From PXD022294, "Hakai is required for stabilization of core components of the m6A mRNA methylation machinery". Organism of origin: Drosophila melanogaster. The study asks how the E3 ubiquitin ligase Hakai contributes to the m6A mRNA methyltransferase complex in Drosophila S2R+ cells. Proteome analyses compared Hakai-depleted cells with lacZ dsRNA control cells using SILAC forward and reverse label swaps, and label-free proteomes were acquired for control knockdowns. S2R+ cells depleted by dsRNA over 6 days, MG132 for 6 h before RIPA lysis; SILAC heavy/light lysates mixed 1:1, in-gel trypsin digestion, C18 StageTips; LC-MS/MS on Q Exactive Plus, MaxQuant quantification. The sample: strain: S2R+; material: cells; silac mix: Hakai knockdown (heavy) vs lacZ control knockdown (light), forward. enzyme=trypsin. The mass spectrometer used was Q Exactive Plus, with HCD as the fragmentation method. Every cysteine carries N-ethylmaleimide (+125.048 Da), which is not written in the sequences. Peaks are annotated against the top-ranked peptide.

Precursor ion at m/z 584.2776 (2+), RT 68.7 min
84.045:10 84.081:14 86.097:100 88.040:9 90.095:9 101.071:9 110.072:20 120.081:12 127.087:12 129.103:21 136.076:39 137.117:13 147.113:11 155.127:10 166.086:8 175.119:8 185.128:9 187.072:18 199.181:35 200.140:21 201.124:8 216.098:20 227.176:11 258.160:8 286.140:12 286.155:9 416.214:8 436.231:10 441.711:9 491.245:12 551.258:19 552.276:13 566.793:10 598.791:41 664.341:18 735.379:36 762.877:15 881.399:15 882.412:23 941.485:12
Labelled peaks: immonium E-H2O = 84.05, immonium L/I = 86.10, immonium D = 88.04, immonium F = 120.08, y1 = 175.12, b2 = 187.07, b3 = 286.14, y3 = 436.23, y7^2 = 441.71, y8^2 = 491.25, y4 = 551.26, precursor-CH4SO^2 = 552.28, y5 = 664.34, y6 = 735.38, y7 = 882.41
Match: GEVM(ox)ALDFNR
Estimated confidence: confident
Modifications: oxidation on M4
Backbone bonds with an ion: 7 of 9
Precursor neutral mass: 1166.541 Da
Stretches of unproven order: G1-E2, F8-N9